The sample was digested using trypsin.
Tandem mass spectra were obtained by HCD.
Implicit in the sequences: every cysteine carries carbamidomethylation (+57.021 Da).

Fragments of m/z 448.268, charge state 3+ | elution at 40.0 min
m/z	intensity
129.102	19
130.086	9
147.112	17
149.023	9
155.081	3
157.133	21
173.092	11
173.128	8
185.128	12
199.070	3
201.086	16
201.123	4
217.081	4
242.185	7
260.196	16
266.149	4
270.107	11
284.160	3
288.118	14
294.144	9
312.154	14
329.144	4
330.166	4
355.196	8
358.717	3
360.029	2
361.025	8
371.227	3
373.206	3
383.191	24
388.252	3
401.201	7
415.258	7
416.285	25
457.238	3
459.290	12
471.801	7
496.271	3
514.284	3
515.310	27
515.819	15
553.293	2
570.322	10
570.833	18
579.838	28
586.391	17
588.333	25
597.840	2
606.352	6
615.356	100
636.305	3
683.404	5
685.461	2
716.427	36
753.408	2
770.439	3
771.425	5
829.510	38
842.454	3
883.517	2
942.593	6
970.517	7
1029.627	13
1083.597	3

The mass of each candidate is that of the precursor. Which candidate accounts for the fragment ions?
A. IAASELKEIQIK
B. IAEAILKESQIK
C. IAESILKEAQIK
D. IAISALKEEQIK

The answer is C, IAESILKEAQIK.

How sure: confident, 99%
Fragment assignments: 615.36 [y11 2+] | 829.51 [y7] | 716.43 [y6] | 579.84 [y10 2+] | 588.33 [y5] | 383.19 [b4-H2O] | 157.13 [a2] | 129.10 [y1-H2O] | 570.83 [y10-H2O 2+] | 147.11 [y1] | 260.20 [y2] | 201.09 [AE internal] | 312.15 [ESI-H2O internal] | 288.12 [AES internal] | 1029.63 [y9] | 459.29 [y4] | 185.13 [b2] | 270.11 [AES-H2O internal] | 173.09 [AE-CO internal] | 570.32 [y5-H2O] | 130.09 [y1-NH3] | 173.13 [SI-CO internal] | 242.19 [y2-H2O] | 415.26 [y7 2+] | 471.80 [y8 2+] | 401.20 [b4] | 942.59 [y8] | 606.35 [y11-H2O 2+] | 201.12 [SI internal] | 329.14 [EAQ internal] | 330.17 [ESI internal] | 217.08 [ES internal] | 373.21 [a4] | 358.72 [y6 2+] | 1083.60 [b10] | 371.23 [y3-NH3] | 199.07 [ES-H2O internal] | 514.28 [b5] | 457.24 [KEAQ internal] | 388.25 [y3] | 496.27 [b5-H2O]